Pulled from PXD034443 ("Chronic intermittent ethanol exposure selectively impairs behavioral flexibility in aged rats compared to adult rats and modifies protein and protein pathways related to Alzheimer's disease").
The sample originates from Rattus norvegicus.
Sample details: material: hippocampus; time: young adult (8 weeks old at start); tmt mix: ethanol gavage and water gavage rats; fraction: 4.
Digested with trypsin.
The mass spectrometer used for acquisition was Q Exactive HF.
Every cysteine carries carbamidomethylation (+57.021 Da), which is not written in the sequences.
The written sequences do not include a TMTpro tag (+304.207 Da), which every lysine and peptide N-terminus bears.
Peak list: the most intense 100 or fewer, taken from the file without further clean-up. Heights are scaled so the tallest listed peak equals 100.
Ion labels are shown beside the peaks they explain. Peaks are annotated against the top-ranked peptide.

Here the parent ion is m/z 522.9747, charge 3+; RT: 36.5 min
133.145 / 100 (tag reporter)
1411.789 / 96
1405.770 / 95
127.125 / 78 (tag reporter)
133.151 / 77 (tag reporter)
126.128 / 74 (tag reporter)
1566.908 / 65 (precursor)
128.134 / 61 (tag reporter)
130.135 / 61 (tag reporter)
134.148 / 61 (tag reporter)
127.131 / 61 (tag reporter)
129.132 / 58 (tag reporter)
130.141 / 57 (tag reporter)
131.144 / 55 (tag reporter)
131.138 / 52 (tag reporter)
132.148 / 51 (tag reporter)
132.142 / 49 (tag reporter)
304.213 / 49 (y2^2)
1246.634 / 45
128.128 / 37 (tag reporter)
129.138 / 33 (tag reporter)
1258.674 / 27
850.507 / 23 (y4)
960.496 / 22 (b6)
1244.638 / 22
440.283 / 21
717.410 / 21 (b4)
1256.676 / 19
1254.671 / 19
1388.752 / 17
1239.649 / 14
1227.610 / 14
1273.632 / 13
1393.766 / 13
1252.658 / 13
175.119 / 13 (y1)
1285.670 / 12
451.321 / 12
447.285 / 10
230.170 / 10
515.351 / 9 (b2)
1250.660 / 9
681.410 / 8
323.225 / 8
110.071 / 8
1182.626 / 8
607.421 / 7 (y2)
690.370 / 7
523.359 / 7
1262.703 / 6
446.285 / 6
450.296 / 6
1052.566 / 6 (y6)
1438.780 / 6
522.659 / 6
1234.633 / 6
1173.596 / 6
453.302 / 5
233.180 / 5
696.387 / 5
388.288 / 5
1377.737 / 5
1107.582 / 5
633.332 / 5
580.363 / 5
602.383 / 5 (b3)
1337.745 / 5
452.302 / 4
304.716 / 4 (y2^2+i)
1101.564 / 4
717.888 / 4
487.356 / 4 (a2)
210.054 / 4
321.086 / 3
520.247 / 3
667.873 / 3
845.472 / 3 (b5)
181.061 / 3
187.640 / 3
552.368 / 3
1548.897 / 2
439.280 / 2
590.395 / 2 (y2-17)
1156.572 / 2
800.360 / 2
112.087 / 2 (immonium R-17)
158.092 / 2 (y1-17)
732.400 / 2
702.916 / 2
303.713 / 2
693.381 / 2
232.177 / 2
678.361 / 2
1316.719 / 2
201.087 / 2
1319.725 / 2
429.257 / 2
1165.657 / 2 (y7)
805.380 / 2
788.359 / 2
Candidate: PLSDQDKR (0.99)
Monoisotopic mass: 1565.9023 Da | Mass error: +0.0 ppm | Explained intensity: 64% | Bond coverage: 7 of 7 | Species: Rattus norvegicus